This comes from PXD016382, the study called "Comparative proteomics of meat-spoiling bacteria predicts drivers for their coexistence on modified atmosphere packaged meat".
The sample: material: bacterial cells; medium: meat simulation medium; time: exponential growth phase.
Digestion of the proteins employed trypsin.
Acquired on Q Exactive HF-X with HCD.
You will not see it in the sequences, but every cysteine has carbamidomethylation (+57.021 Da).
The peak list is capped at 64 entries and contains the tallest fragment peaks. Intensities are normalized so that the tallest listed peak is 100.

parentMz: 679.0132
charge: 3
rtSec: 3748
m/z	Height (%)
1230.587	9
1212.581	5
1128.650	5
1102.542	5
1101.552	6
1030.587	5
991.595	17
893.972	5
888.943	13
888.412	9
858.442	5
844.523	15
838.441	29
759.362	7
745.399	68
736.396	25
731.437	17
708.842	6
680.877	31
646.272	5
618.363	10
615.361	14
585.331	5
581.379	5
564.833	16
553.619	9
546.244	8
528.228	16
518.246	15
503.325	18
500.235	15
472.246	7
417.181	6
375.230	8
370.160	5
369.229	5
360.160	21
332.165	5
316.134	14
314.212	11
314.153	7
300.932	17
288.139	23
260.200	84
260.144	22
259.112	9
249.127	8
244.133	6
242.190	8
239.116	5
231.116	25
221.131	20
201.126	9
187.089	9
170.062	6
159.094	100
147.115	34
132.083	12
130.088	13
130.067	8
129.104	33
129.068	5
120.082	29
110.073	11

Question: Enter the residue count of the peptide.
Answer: The peptide is 16 residues long.

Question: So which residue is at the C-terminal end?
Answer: Lysine, i.e. K.

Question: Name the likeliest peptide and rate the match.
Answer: [Gln->pyro-Glu]-QFTWEMTHFLLDKDIK
Est. probability: 0.99

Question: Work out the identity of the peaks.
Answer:
159.094: imm(W)
260.200: y2
745.399: y12^2+
147.115: y1
129.104: y1-H2O
680.877: y11^2+
120.082: imm(F)
838.441: y13^2+
736.396: y12-H2O^2+
231.116: a2
288.139: int TW
260.144: int TW-CO
360.160: b3
221.131: int FT-CO
503.325: y4
731.437: y6
991.595: y8
528.228: b4-H2O
564.833: y9^2+
518.246: a4
844.523: y7
316.134: int WE
615.361: y10^2+
130.088: y1-NH3
110.073: imm(H)
259.112: b2
888.412: b14^2+
546.244: b4
242.190: y2-H2O
375.230: y3
249.127: int FT
472.246: int LDKD
417.181: int TWE
244.133: int DK
1128.650: y9
332.165: a3
239.116: int TH
370.160: int MTH

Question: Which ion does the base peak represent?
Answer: The peak at m/z 159.094 comes from imm(W), that is, the immonium ion of tryptophan.

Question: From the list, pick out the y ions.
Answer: y1, y2, y3, y4, y6, y7, y8, y9, y10, y11, y12 and y13.

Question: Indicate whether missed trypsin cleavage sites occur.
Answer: Cleavage did not occur after K13; the total is 1.